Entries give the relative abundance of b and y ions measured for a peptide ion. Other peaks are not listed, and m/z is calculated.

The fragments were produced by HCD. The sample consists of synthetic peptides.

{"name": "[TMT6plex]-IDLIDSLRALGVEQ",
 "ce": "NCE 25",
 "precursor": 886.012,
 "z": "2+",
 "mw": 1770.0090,
 "moz": [343.254,458.281,799.476,812.977,885.515,886.508,972.547],
 "h": [0.01,0.03,0.03,0.04,0.05,1.00,0.02],
 "ion": ["b1+","b2+","b5+","b13++","y8+","b6+","y9+"]}

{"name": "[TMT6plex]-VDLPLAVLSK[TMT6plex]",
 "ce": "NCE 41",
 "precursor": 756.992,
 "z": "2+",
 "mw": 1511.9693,
 "moz": [329.239,376.276,444.266,463.308,557.350,576.392,654.402,675.460,746.497,767.486,838.524,859.581,937.592,956.634,1050.676,1069.718,1137.708,1184.745],
 "h": [0.14,0.12,1.00,0.21,0.26,0.18,0.07,0.10,0.11,0.15,0.16,0.05,0.10,0.25,0.04,0.06,0.01,0.05],
 "ion": ["b1+","y1+","b2+","y2+","b3+","y3+","b4+","y4+","y5+","b5+","b6+","y6+","b7+","y7+","b8+","y8+","b9+","y9+"]}

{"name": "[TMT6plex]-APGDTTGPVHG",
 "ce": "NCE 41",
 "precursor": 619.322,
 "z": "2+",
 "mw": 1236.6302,
 "moz": [213.098,301.207,312.167,398.260,409.219,455.282,466.241,567.289,570.308,668.336,671.356,772.404,829.425,926.478,937.437,1025.547],
 "h": [1.00,0.43,0.02,0.01,0.05,0.04,0.05,0.02,0.32,0.02,0.08,0.08,0.36,0.04,0.02,0.05],
 "ion": ["y2+","b1+","y3+","b2+","y4+","b3+","y5+","y6+","b4+","y7+","b5+","b6+","b7+","b8+","y10+","b9+"]}

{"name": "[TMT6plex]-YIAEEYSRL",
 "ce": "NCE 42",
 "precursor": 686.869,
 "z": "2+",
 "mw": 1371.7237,
 "moz": [132.102,288.203,375.235,393.234,506.318,538.298,577.355,621.322,667.341,706.397,796.384,835.440,867.421,980.505,998.503],
 "h": [0.05,0.10,0.08,1.00,0.51,0.25,0.51,0.13,0.21,0.70,0.05,0.66,0.37,0.17,0.10],
 "ion": ["y1+","y2+","y3+","b1+","b2+","y4+","b3+","b8++","y5+","b4+","y6+","b5+","y7+","y8+","b6+"]}

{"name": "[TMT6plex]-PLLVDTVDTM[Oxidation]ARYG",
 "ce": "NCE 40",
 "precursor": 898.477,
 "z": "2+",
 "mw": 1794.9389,
 "moz": [239.103,327.223,395.204,440.307,466.241,553.391,652.460,714.324,767.486,868.534,967.603,1082.630],
 "h": [0.13,0.06,0.18,1.00,0.27,0.85,0.35,0.09,0.70,0.32,0.10,0.25],
 "ion": ["y2+","b1+","y3+","b2+","y4+","b3+","b4+","y6+","b5+","b6+","b7+","b8+"]}

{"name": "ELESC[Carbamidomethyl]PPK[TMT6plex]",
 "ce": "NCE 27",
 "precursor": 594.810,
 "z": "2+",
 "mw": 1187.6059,
 "moz": [243.134,365.710,372.177,376.276,459.209,473.328,473.747,570.381,619.239,730.412,817.444,946.487],
 "h": [0.06,0.06,0.08,0.16,0.03,0.15,0.01,1.00,0.08,0.08,0.12,0.03],
 "ion": ["b2+","y4++","b3+","y1+","b4+","y2+","y6++","y3+","b5+","y4+","y5+","y6+"]}

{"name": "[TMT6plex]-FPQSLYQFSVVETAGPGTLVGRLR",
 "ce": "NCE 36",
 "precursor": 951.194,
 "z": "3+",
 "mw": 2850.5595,
 "moz": [175.119,377.239,484.804,513.314,599.357,602.350,689.382,713.412,802.466,806.462,879.997,944.026,965.529,968.600,1025.621,1082.100,1093.588,1096.659,1125.616,1189.645,1197.706,1238.171,1240.656,1282.689,1326.749,1327.688,1339.231,1425.817,1426.757],
 "h": [0.24,0.67,0.10,0.14,0.19,0.10,0.14,0.10,0.48,0.05,0.05,0.05,0.33,0.10,0.19,0.05,0.24,0.10,0.14,0.05,0.10,1.00,0.10,0.05,0.10,0.14,0.10,0.05,0.10],
 "ion": ["y1+","b1+","y9++","y10++","y12++","b3+","b4+","y14++","b5+","y16++","y17++","y18++","b6+","y9+","y10+","y20++","b7+","y11+","y21++","y22++","y12+","y23++","b8+","b22++","y13+","b9+","b23++","y14+","b10+"]}

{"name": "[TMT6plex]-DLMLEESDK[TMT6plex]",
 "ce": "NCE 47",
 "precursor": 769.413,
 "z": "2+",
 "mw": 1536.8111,
 "moz": [345.197,376.276,458.281,491.303,578.335,589.322,702.406,707.377,831.448,836.420,960.491],
 "h": [1.00,0.22,0.46,0.03,0.04,0.28,0.07,0.03,0.06,0.02,0.01],
 "ion": ["b1+","y1+","b2+","y2+","y3+","b3+","b4+","y4+","b5+","y5+","b6+"]}

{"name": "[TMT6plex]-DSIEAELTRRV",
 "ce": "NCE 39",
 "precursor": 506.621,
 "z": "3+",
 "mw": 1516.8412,
 "moz": [118.086,215.648,266.172,274.187,322.714,345.197,387.235,422.754,430.288,432.229,487.275,531.336,543.817,545.313,587.333,622.838,644.420,674.356,745.393,773.463,844.500,874.436,973.543],
 "h": [0.02,0.04,0.05,0.15,0.49,0.38,0.03,0.63,0.03,1.00,0.05,0.04,0.05,0.91,0.41,0.15,0.04,0.91,0.35,0.01,0.01,0.22,0.02],
 "ion": ["y1+","y3++","y4++","y2+","y5++","b1+","y6++","y7++","y3+","b2+","y8++","y4+","y9++","b3+","y10++","b9++","y5+","b4+","b5+","y6+","y7+","b6+","y8+"]}

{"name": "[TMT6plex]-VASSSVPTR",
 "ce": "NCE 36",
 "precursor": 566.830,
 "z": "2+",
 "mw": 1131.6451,
 "moz": [175.119,329.239,373.219,400.276,472.288,487.308,559.320,574.340,646.352,661.372,733.384,760.440,804.421,958.541],
 "h": [0.74,0.40,0.25,0.20,0.05,0.11,0.10,0.18,0.12,0.90,0.25,0.90,1.00,0.22],
 "ion": ["y1+","b1+","y3+","b2+","y4+","b3+","y5+","b4+","y6+","b5+","y7+","b6+","y8+","b8+"]}

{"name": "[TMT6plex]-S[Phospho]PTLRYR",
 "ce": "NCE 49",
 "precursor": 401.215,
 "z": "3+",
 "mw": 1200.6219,
 "moz": [175.119,247.645,304.187,338.182,354.711,397.169,403.238,494.283,607.367,708.415],
 "h": [1.00,0.04,0.09,0.66,0.09,0.13,0.17,0.03,0.03,0.04],
 "ion": ["y1+","y3++","y4++","y2+","y5++","b1+","y6++","y3+","y4+","y5+"]}

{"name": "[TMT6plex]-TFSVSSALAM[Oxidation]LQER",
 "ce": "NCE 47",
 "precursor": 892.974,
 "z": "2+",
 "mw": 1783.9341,
 "moz": [175.119,304.162,331.218,432.220,478.286,545.304,565.318,664.387,751.419,838.451,909.488,1022.572,1093.609],
 "h": [1.00,0.09,0.59,0.15,0.31,0.19,0.54,0.24,0.18,0.21,0.32,0.08,0.04],
 "ion": ["y1+","y2+","b1+","y3+","b2+","y4+","b3+","b4+","b5+","b6+","b7+","b8+","b9+"]}

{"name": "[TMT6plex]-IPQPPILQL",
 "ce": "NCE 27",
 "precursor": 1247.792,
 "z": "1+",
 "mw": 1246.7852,
 "moz": [343.254,440.307,568.366,583.381,665.418,680.434,875.555,905.545,988.639,1116.698],
 "h": [0.17,0.01,0.33,0.01,0.04,1.00,0.11,0.70,0.11,0.11],
 "ion": ["b1+","b2+","b3+","y5+","b4+","y6+","b6+","y8+","b7+","b8+"]}

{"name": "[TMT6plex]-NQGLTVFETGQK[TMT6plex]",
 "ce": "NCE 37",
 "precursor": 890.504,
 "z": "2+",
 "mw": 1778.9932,
 "moz": [344.213,376.276,472.272,504.334,529.293,561.356,642.377,662.403,743.425,791.446,842.493,938.514,989.562,1037.583,1118.604,1138.631,1219.652,1251.715,1276.673,1308.736,1404.732,1436.795],
 "h": [0.84,0.80,0.59,0.22,0.75,0.66,0.75,0.81,1.00,0.47,0.62,0.83,0.43,0.32,0.41,0.46,0.14,0.11,0.07,0.28,0.14,0.07],
 "ion": ["b1+","y1+","b2+","y2+","b3+","y3+","b4+","y4+","b5+","y5+","b6+","y6+","b7+","y7+","b8+","y8+","b9+","y9+","b10+","y10+","b11+","y11+"]}